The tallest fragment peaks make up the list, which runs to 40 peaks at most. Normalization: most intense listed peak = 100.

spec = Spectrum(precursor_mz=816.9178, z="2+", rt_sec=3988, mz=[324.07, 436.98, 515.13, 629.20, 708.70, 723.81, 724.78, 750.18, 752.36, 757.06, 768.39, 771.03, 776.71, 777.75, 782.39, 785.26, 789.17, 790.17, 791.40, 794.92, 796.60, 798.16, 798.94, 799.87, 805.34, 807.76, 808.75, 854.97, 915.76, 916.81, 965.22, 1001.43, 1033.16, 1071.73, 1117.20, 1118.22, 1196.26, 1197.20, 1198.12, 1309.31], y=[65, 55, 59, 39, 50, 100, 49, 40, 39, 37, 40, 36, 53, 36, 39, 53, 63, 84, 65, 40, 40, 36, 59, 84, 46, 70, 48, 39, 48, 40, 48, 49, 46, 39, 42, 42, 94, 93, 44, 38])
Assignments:
y5: 515.13
y7 +EL: 757.06
y9 +EF: 1033.16
y10 +Y: 1196.26
y11 +I: 1309.31
y12^2 +H: 723.81
b3 +DAH: 324.07
b4 +I: 436.98
b9: 1118.22
precursor-H2O^2: 807.76
Interpretation: DAHIYEFELPGLTK
Probability correct: 0.90
Modified residues: none
Elemental formula: C76H113N17O23
Mass error: +0.9 ppm
Backbone bonds with an ion: 6 of 13
Precursor neutral mass: 1631.821 Da
Order taken from the database: D1-A2, E6-F7, E8-L9, P10-K14

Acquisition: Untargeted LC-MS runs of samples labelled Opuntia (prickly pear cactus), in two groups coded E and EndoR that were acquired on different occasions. Proteolytic enzyme: trypsin. Fragmentation was done with CID. Fragment tolerance: 0.5 m/z.